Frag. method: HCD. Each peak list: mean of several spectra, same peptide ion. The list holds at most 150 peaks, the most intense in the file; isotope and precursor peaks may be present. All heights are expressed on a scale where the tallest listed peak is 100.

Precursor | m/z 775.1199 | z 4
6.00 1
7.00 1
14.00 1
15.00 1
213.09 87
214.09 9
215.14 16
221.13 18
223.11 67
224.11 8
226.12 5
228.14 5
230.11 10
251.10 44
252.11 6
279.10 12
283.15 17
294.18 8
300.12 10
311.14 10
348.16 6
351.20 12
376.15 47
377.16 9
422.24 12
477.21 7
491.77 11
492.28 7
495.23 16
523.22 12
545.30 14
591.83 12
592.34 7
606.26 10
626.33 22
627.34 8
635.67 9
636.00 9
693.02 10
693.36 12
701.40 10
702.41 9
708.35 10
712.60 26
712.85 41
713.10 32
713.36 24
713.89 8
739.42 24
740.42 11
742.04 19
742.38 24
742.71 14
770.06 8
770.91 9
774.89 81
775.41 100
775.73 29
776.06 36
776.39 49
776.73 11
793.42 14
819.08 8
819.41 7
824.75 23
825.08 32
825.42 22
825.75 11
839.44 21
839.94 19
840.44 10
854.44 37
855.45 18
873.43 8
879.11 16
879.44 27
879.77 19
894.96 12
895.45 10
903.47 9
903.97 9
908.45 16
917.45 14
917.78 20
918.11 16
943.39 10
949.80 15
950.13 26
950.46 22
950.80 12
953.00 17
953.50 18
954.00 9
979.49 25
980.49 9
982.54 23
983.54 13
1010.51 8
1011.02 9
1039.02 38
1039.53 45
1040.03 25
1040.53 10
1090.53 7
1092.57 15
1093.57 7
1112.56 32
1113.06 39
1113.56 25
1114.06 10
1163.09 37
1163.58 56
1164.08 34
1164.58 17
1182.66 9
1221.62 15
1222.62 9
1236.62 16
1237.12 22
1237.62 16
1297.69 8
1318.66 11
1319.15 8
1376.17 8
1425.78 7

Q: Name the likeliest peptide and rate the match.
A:
* YSPDYFTFGDVQHDKDTVKDLGFAGFK [99%]

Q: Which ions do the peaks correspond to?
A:
- 294.18: y2
- 351.20: y3
- 422.24: y4
- 626.33: y6
- 739.42: y7
- 854.44: y8
- 982.54: y9
- 491.77: y9^2
- 1182.66: y11
- 591.83: y11^2
- 1297.69: y12
- 1425.78: y13
- 770.91: y14^2
- 839.44: y15^2
- 903.47: y16^2
- 953.00: y17^2
- 635.67: y17^3
- 1010.51: y18^2
- 1039.02: y19^2
- 693.02: y19^3
- 1112.56: y20^2
- 742.04: y20^3
- 1163.09: y21^2
- 1236.62: y22^2
- 879.11: y23^3
- 917.45: y24^3
- 949.80: y25^3
- 712.60: y25^4
- 251.10: b2
- 348.16: b3
- 894.96: y16-NH3^2
- 223.11: a2
- 213.09: PD internal
- 228.14: VQ internal
- 279.10: DY internal
- 283.15: YF-CO internal
- 300.12: SPD internal
- 311.14: YF internal
- 376.15: PDY internal
- 523.22: PDYF internal
- 214.09: PD internal+i
- 224.11: a2+i
- 252.11: b2+i
- 377.16: PDY internal+i
- 492.28: y9^2+i
- 592.34: y11^2+i
- 627.34: y6+i
- 636.00: y17^3+i
- 693.36: y19^3+i
- 712.85: y25^4+i
- 713.10: y25^4+2i
- 713.36: y25^4+3i
- 740.42: y7+i
- 742.38: y20^3+i
- 742.71: y20^3+2i
- 839.94: y15^2+i
- 840.44: y15^2+2i
- 855.45: y8+i
- 879.44: y23^3+i
- 879.77: y23^3+2i
- 895.45: y16-NH3^2+i
- 903.97: y16^2+i
- 917.78: y24^3+i
- 918.11: y24^3+2i
- 950.13: y25^3+i
- 950.46: y25^3+2i
- 950.80: y25^3+3i
- 953.50: y17^2+i
- 954.00: y17^2+2i
- 983.54: y9+i
- 1011.02: y18^2+i
- 1039.53: y19^2+i
- 1040.03: y19^2+2i
- 1040.53: y19^2+3i
- 1113.06: y20^2+i
- 1113.56: y20^2+2i
- 1114.06: y20^2+3i
- 1163.58: y21^2+i
- 1164.08: y21^2+2i
- 1164.58: y21^2+3i
- 1237.12: y22^2+i
- 1237.62: y22^2+2i